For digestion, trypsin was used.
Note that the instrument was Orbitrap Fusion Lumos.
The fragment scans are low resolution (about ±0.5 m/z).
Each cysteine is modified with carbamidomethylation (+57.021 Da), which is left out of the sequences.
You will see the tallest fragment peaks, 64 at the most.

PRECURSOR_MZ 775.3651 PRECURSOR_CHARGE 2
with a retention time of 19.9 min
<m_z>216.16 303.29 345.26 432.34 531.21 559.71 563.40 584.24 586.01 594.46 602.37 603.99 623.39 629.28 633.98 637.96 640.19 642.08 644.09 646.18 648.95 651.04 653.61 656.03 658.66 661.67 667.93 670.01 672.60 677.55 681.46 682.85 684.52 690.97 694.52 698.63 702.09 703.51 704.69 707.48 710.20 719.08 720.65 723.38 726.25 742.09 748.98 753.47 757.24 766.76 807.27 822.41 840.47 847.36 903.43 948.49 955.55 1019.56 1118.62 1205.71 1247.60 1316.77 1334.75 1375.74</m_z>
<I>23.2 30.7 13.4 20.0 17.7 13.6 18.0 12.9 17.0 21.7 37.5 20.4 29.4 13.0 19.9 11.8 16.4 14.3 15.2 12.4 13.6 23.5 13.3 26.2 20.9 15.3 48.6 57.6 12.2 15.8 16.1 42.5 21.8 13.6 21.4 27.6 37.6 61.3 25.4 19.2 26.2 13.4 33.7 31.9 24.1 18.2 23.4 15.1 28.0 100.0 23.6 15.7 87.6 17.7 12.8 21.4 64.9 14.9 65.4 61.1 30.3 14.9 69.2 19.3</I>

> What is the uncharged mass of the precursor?
The expression (m/z − 1.00728) × 2 evaluates to 1548.716 Da.

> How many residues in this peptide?
A total of 13 residues.

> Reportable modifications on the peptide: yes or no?
No reportable modification.

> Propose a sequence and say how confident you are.
SQESYDHTAVEKR
Estimated confidence: very strong, 99%

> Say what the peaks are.
216.16 (b2); 303.29 (y2); 345.26 (b3); 432.34 (y3); 602.37 (y5); 667.93 (y11^2+); 703.51 (y6); 704.69 (y6 iso1); 710.20 (b6); 766.76 (precursor-H2O^2+); 840.47 (y7); 847.36 (b7); 948.49 (b8); 955.55 (y8); 1019.56 (b9); 1118.62 (y9); 1205.71 (y10); 1247.60 (b11); 1334.75 (y11); 1375.74 (b12)

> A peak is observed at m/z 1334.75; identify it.
Identity of m/z 1334.75: y11 - the last 11 residues (ESYDHTAVEKR), charge 1+.